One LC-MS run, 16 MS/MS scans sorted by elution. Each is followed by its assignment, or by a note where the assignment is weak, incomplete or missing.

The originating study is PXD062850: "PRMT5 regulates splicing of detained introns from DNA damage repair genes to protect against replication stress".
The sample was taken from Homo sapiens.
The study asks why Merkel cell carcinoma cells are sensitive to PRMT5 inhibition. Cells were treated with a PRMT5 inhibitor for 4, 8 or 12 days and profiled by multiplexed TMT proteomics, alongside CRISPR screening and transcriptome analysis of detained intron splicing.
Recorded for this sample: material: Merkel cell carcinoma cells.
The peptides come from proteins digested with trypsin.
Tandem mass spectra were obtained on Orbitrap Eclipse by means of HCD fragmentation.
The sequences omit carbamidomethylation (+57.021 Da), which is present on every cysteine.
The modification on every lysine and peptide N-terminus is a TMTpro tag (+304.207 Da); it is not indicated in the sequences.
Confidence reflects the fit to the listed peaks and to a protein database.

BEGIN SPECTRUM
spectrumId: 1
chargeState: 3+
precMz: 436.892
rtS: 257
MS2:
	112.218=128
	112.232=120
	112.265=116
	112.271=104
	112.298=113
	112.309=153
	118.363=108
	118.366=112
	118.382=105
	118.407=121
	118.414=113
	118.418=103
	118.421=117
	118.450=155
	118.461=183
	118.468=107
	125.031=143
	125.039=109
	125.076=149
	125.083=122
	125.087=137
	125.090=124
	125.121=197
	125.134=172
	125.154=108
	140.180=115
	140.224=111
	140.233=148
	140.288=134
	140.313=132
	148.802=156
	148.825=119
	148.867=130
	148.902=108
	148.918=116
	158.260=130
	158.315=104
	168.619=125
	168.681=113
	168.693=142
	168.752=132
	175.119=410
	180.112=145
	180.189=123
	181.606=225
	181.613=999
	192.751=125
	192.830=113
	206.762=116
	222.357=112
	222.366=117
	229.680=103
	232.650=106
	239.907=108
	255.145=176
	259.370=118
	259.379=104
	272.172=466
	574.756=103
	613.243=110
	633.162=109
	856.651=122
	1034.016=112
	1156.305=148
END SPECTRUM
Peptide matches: unknown

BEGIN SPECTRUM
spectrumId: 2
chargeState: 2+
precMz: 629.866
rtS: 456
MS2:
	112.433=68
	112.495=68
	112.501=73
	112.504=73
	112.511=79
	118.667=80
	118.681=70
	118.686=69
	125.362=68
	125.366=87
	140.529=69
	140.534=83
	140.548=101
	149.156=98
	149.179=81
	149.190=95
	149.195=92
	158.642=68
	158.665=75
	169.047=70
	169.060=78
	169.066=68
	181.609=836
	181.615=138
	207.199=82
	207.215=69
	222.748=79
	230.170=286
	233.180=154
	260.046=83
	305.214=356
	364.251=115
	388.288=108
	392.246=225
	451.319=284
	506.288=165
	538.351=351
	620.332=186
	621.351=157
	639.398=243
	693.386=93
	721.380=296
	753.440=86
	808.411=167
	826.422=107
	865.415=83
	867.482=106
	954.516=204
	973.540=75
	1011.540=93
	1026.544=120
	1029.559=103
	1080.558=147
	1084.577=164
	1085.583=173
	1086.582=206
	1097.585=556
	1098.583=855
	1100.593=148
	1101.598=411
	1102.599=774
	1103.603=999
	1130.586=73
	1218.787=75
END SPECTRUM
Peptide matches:
- GSGNTSK: 25%
- SGGNTSK: 5%
Two adjacent residues could be the other way round.
Assigned peaks under the best match: 305.214 intact tag, 451.319 y1, 506.288 b3, 538.351 y2, 620.332 b4, 621.351 precursor-17^2, 639.398 y3, 693.386 a5, 721.380 b5, 753.440 y4, 808.411 b6

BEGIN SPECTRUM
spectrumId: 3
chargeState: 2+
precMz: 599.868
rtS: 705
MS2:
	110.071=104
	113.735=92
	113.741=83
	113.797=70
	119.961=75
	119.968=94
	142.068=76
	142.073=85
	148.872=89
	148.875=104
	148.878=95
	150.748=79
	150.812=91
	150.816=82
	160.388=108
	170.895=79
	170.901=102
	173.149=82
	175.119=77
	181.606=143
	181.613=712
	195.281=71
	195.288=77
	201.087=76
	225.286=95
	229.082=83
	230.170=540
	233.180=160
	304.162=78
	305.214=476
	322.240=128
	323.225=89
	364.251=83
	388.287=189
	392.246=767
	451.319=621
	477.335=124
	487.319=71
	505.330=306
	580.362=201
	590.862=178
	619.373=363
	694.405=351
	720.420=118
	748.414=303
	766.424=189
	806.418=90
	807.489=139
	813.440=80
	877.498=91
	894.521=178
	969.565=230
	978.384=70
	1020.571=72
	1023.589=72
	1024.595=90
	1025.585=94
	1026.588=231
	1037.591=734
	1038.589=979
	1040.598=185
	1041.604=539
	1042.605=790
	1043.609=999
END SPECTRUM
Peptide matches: unknown

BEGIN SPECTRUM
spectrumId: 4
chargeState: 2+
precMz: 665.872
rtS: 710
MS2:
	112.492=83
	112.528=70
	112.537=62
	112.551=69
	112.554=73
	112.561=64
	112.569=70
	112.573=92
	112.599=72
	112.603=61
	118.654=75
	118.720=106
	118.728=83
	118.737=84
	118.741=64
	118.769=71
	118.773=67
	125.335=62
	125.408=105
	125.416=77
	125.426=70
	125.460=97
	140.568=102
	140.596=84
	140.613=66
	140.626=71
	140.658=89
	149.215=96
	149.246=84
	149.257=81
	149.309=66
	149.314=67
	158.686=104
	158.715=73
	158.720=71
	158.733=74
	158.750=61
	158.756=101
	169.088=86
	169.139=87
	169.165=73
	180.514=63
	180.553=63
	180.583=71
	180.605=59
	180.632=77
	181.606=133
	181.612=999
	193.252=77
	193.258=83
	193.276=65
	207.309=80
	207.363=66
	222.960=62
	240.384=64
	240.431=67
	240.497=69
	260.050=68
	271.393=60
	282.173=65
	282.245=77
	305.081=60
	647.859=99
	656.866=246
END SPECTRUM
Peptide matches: unknown

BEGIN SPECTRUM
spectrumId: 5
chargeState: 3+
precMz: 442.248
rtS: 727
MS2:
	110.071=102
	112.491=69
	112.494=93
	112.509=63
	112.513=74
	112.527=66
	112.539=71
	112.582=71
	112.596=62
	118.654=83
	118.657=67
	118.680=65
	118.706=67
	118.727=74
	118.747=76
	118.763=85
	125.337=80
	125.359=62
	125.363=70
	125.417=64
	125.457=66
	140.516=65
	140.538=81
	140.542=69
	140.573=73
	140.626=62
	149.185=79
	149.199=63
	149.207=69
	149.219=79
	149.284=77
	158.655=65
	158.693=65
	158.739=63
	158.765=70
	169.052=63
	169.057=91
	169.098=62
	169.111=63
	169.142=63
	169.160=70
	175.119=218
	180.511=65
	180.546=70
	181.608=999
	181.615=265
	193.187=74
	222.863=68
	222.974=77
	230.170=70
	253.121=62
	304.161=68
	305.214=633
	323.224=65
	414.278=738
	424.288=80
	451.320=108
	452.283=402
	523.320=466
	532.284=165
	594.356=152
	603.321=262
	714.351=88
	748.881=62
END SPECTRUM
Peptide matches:
- FAAQATQQR: 90%
Cleavages seen: 6 of 8; Source protein: Copine-2 (CPNE2, Q96FN4); Residues: 423-431
Assigned peaks: 175.119 y1, 305.214 intact tag, 424.288 a1, 452.283 b1, 523.320 b2, 532.284 y4, 594.356 b3, 603.321 y5, 714.351 y6-17

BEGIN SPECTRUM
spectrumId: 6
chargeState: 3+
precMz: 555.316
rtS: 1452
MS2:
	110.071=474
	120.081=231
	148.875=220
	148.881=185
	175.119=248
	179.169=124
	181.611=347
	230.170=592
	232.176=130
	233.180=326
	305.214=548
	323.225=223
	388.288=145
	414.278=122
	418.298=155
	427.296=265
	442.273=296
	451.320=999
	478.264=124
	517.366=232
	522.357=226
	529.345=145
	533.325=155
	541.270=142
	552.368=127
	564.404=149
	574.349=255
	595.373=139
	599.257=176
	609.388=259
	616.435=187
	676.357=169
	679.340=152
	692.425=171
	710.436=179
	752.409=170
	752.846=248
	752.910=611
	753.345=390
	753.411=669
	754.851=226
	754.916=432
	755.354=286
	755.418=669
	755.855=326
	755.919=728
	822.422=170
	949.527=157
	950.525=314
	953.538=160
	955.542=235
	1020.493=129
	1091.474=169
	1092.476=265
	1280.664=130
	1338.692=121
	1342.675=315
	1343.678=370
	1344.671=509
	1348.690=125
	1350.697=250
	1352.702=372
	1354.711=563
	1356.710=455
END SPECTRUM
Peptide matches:
- LARYM[Oxidation]EEK: 25%
Assigned peaks: 305.214 intact tag, 323.225 b3^2, 418.298 b1, 451.320 y1, 478.264 b5^2, 955.542 b5

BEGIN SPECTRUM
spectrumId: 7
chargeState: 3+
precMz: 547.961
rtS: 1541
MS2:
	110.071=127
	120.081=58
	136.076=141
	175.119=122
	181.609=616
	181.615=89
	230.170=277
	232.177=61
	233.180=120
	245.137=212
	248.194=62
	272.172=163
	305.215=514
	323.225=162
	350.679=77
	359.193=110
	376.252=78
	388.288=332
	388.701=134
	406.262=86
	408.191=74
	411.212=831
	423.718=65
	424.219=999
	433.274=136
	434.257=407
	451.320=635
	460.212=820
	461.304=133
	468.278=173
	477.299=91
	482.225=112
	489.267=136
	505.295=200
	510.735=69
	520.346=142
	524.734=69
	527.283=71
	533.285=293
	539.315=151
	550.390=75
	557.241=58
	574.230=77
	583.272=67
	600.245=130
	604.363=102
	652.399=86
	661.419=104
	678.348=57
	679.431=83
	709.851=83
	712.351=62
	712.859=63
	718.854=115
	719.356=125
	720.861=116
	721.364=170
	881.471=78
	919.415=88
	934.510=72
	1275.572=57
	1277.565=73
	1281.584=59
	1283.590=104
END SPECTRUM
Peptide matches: unknown

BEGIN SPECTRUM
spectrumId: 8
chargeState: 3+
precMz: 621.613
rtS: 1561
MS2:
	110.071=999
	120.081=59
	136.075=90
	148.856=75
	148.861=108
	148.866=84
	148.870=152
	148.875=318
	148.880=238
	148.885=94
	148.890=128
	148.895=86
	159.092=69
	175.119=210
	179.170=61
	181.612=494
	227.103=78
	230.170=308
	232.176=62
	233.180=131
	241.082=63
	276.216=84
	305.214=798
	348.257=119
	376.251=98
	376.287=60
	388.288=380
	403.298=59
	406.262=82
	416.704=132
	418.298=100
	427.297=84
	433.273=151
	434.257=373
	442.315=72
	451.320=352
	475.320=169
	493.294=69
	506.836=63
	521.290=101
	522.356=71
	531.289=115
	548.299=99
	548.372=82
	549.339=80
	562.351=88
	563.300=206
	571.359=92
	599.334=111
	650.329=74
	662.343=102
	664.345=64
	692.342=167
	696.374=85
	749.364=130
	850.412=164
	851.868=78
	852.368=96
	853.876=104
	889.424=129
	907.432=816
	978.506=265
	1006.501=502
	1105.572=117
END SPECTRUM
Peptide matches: none found

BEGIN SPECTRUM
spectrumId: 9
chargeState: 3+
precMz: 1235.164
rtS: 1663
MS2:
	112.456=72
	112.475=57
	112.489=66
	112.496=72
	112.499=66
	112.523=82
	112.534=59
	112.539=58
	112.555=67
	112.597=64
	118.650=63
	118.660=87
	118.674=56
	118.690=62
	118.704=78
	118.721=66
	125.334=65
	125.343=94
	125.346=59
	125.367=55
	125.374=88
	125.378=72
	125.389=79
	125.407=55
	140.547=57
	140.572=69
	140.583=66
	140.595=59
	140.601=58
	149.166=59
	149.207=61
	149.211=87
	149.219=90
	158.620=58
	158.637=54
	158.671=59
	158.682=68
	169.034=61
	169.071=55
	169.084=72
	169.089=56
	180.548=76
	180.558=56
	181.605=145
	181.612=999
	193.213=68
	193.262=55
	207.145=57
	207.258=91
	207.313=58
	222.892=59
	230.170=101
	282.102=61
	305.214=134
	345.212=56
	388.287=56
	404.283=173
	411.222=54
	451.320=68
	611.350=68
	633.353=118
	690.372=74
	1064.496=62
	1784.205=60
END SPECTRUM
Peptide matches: none found

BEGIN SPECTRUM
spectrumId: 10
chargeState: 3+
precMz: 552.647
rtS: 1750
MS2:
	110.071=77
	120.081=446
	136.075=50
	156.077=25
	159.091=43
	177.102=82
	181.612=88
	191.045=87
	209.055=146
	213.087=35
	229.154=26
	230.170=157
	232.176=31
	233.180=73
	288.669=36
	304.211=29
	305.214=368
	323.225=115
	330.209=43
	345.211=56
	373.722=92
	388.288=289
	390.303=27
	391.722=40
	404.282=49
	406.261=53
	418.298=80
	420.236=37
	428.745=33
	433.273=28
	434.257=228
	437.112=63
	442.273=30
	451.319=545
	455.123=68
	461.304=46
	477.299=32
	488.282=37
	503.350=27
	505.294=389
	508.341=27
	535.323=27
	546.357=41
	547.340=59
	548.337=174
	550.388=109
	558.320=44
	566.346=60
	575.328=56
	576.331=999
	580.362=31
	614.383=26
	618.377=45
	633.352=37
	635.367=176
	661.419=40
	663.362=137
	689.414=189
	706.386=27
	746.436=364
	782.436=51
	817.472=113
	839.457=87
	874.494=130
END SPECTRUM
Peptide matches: no reliable match

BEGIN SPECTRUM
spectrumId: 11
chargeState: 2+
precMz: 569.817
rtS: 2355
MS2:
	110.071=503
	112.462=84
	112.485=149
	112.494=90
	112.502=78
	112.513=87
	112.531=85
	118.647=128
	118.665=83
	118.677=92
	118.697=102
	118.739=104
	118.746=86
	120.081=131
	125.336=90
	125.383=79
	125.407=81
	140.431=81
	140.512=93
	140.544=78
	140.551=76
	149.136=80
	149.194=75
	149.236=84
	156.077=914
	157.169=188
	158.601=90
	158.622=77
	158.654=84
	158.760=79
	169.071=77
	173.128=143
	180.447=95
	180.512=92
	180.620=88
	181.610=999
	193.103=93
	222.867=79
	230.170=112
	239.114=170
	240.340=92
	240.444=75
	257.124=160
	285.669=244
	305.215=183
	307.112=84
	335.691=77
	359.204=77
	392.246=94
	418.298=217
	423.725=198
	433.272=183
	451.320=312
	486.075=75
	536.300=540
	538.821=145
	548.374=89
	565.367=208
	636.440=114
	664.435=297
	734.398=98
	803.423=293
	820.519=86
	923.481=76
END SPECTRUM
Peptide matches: no reliable match

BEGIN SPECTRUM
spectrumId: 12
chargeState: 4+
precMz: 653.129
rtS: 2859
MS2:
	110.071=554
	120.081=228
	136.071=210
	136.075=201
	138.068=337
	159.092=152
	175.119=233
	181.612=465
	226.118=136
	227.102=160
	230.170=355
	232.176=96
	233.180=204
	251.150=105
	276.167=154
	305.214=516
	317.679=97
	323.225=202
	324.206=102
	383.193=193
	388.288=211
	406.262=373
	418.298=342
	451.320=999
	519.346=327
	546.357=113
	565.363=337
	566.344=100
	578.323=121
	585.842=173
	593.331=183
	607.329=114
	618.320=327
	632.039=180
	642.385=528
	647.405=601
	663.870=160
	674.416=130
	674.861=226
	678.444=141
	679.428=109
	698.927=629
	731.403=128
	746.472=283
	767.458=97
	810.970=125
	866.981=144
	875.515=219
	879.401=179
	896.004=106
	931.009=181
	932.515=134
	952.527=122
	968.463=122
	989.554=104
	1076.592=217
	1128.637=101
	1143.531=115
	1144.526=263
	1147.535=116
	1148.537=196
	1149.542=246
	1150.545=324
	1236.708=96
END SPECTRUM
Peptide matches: no peptide assigned

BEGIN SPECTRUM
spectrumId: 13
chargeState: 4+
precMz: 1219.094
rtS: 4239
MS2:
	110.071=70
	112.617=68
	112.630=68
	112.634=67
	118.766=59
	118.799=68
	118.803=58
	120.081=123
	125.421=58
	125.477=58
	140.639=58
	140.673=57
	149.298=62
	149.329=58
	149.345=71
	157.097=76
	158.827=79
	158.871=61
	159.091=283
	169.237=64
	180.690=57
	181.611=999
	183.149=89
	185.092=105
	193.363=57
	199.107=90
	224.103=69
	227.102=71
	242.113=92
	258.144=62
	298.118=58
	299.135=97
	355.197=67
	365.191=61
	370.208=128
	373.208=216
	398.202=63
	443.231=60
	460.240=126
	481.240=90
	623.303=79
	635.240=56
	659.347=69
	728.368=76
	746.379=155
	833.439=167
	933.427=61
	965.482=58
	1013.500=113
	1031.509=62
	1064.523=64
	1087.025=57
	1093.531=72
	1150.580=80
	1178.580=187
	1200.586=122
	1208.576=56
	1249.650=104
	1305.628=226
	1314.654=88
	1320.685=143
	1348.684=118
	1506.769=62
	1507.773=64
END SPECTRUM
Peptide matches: no confident match

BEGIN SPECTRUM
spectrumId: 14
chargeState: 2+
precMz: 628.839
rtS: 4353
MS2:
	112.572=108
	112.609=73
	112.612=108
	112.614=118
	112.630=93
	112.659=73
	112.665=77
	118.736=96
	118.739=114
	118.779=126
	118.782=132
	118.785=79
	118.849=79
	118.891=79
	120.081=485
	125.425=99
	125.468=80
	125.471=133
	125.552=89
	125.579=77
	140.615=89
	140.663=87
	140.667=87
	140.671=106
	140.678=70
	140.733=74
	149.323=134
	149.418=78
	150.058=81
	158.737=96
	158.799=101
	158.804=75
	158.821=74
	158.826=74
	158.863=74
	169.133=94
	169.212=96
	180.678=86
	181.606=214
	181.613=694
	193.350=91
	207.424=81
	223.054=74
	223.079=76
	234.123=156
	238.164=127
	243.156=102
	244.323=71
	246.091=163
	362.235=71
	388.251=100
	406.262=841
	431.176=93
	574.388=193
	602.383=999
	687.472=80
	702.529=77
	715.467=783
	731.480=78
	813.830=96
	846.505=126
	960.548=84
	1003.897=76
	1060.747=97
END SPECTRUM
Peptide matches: no confident match

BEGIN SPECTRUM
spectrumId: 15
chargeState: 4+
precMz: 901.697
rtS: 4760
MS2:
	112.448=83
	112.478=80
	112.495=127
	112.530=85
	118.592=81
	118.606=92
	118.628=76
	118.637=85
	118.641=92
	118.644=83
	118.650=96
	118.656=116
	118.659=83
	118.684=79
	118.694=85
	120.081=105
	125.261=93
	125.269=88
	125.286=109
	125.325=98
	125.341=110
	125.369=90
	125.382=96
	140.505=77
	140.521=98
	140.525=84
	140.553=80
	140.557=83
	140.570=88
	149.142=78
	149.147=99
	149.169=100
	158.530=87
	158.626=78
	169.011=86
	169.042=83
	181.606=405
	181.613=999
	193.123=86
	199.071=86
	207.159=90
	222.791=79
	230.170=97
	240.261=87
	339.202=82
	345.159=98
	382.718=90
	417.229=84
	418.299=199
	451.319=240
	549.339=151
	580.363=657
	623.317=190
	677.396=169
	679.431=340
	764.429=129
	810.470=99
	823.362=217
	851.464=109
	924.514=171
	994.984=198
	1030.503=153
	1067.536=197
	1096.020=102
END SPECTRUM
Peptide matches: no peptide assigned

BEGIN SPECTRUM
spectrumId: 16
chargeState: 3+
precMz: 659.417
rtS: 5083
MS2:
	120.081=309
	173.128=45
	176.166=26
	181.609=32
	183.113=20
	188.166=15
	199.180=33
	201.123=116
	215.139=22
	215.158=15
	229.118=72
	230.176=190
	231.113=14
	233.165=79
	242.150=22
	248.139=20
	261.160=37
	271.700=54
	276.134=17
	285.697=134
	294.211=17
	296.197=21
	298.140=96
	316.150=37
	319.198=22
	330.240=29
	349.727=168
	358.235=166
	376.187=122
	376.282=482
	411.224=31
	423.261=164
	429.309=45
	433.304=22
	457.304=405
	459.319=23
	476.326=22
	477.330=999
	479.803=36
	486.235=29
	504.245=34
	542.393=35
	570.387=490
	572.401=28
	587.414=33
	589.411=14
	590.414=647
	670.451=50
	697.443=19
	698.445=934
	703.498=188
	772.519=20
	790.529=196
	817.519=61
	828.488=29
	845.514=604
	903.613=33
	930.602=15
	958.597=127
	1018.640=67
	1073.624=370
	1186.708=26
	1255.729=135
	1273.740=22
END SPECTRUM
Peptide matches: unidentified